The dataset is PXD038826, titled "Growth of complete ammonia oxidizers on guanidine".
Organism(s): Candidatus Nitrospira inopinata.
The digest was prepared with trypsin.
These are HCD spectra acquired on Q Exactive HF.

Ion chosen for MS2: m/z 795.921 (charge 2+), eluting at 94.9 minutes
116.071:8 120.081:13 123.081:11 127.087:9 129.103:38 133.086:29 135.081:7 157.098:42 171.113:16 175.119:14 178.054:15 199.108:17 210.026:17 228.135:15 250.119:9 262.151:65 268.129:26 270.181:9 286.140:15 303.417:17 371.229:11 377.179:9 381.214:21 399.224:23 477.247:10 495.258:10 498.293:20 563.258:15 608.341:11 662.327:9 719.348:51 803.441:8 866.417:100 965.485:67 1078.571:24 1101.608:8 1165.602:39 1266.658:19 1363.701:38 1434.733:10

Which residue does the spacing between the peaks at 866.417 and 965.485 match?
A difference of 99.068 is observed; it matches valine (V), residue mass 99.068.

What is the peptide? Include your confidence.
(+43.01)-IAPTSLVFGVWDSR - probable, 90%

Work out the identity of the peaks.
m/z 175.119: y1
m/z 262.151: y2
m/z 377.179: y3
m/z 563.258: y4
m/z 662.327: y5
m/z 719.348: y6
m/z 866.417: y7
m/z 965.485: y8
m/z 1078.571: y9
m/z 1165.602: y10
m/z 1266.658: y11
m/z 1363.701: y12
m/z 1434.733: y13
m/z 157.098: b1
m/z 228.135: b2
m/z 495.258: b5-H2O
m/z 608.341: b6-H2O
m/z 129.103: a1
m/z 171.113: PT-CO internal
m/z 199.108: PT internal
m/z 268.129: PTS-H2O internal
m/z 286.140: PTS internal
m/z 399.224: PTSL internal
m/z 498.293: PTSLV internal
m/z 120.081: imm F

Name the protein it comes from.
CRISPR-associated protein Csb1 (csb, A0A0S4KVR9), residues 144 to 157.

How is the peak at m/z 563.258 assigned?
m/z 563.258 is y4: the last 4 residues (WDSR), charge 1+.

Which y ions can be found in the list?
y1, y2, y3, y4, y5, y6, y7, y8, y9, y10, y11, y12 and y13.